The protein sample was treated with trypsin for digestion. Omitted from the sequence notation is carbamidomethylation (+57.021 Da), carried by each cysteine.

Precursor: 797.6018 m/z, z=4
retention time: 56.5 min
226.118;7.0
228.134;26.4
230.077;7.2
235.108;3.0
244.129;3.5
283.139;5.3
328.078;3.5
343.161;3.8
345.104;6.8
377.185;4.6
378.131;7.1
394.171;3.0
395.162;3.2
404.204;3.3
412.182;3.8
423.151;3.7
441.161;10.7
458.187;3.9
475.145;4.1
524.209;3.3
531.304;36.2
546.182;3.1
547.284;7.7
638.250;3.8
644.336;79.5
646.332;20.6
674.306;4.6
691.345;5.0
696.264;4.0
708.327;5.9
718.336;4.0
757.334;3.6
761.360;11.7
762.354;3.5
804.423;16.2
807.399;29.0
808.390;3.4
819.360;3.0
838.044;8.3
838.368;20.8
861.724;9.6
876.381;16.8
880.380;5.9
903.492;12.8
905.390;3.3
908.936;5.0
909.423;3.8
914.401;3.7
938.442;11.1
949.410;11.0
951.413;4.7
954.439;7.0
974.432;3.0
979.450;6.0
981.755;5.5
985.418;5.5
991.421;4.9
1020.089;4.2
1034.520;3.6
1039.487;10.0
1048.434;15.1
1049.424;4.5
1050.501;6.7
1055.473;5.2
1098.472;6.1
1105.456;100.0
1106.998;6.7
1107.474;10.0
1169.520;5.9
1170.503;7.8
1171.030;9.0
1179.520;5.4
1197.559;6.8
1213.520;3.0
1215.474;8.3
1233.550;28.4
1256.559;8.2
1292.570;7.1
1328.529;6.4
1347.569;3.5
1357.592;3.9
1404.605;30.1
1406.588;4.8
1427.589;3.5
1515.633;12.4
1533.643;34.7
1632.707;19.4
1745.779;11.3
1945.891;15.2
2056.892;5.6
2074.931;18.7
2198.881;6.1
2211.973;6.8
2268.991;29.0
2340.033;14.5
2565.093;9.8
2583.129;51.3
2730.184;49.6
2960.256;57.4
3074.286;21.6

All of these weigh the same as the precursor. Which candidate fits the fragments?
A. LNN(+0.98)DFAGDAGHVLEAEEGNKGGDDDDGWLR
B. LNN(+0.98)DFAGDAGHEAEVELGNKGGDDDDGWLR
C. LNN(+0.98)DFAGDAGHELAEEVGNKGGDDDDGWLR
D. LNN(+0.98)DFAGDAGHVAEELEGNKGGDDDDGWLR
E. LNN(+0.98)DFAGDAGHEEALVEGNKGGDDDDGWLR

Best fit: E
In terms of matched b and y ions, the counts are 27 for A, 28 for B, 28 for C, 27 for D and 31 for E.

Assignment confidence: probable, 85%
Alternative assignments: LN(+0.98)NDFAGDAGHEEALVEGNKGGDDDDGWLR, outside chance, 10%
Ions assigned, taking the likeliest candidate:
531.304: y(4)
646.332: y(5) +D
761.360: y(6) +D
876.381: y(7) +D
991.421: y(8) +D
1048.434: y(9) +G
1105.456: y(10) +G
1233.550: y(11) +K
1347.569: y(12) +N
674.306: y(12)++
1404.605: y(13) +G
1533.643: y(14) +E
1632.707: y(15) +V
1745.779: y(16) +L
908.936: y(17)++ +A
1945.891: y(18) +E
2074.931: y(19) +E
2211.973: y(20) +H
2268.991: y(21) +G
2340.033: y(22) +A
1256.559: y(24)++ +GD
838.044: y(24)+++
2583.129: y(25) +A
861.724: y(25)+++
2730.184: y(26) +F
2960.256: y(28) +N(+0.98)D
3074.286: y(29) +N
228.134: b(2) +LN
343.161: b(3) +N(+0.98)
458.187: b(4) +D
905.390: b(27)+++
1515.633: y(14)-H2O
2056.892: y(19)-H2O
2565.093: y(25)-H2O
441.161: b(4)-NH3
819.360: b(16)-NH3++
230.077: NN(+0.98) internal
345.104: NN(+0.98)D internal
378.131: N(+0.98)DF internal